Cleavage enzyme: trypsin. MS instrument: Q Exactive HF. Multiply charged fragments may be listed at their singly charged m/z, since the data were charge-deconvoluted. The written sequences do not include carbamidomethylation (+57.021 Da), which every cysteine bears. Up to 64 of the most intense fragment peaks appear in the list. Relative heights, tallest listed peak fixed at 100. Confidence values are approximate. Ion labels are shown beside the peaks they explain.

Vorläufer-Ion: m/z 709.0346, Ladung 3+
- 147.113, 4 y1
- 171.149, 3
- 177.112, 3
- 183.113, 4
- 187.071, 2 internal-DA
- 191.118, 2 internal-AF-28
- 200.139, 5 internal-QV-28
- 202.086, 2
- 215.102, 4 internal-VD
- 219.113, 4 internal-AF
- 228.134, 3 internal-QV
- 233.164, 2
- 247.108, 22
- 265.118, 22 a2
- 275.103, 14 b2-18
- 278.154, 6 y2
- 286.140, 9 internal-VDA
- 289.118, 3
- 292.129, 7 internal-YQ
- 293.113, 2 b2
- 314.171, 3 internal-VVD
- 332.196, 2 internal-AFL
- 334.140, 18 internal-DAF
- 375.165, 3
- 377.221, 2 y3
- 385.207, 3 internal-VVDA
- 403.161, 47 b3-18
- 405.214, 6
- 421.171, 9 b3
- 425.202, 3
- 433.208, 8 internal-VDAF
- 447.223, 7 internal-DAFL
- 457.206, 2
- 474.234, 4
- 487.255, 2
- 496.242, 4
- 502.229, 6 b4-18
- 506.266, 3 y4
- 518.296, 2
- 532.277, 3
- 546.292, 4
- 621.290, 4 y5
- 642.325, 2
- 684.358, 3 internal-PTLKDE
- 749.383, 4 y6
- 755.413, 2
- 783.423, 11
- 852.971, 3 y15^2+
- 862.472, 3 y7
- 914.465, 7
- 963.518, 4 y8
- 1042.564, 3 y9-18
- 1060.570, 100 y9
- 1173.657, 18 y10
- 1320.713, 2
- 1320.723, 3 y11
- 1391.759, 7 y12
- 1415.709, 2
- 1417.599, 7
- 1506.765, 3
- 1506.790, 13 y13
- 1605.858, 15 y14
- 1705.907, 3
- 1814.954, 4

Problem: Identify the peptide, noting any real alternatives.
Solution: EYQVVDAFLPTLKDEVMK [0.99]